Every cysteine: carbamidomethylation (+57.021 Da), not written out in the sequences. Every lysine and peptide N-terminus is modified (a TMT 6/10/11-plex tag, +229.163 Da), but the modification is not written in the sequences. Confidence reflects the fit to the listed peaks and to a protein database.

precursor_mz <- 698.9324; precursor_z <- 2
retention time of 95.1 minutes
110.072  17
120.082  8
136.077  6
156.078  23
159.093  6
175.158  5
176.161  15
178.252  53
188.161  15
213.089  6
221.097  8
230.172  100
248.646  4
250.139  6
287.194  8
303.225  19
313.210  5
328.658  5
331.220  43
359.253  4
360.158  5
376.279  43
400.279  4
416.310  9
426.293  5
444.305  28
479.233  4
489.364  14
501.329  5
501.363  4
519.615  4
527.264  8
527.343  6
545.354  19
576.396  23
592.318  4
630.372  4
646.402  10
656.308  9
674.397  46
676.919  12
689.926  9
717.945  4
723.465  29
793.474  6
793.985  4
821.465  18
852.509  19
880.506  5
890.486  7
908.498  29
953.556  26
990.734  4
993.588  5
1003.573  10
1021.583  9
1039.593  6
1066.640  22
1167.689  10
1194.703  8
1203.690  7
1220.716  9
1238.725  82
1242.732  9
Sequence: TLTEFSLK [0.99]
Modifications: only the fixed ones
Elemental formula: C59[13C]8H111N11[15N]2O18
Precursor error: +8.8 ppm
Intensity explained: 59%
Source protein: YlqD protein (Dhaf_0715, B8FVZ3)
Position in protein: 49-56
Species: Desulfitobacterium hafniense
Observed mass: 1395.850 Da
Fragment ions: {"120.08": "immonium F", "230.17": "intact tag", "303.23": "a1", "331.22": "b1", "359.25": "y1-NH3", "376.28": "y1", "416.31": "a2", "426.29": "b2-H2O", "444.31": "b2", "489.36": "y2", "527.34": "b3-H2O", "545.35": "b3", "576.40": "y3", "646.40": "a4", "674.40": "b4", "689.93": "prec-H2O(2+)", "723.47": "y4", "793.47": "a5", "821.47": "b5", "852.51": "y5", "880.51": "a6", "890.49": "b6-H2O", "908.50": "b6", "953.56": "y6", "993.59": "a7", "1003.57": "b7-H2O", "1021.58": "b7", "1066.64": "y7"}

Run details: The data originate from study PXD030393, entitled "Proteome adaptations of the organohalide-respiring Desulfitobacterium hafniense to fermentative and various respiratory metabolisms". The biological material was derived from Desulfitobacterium hafniense DCB-2. Sample details: strain: DCB-2; material: cells; extract: OFF-Gel peptide fraction; fraction: 04. Digestion protease: trypsin. Mass spectrometer Orbitrap Fusion Lumos, fragmentation HCD.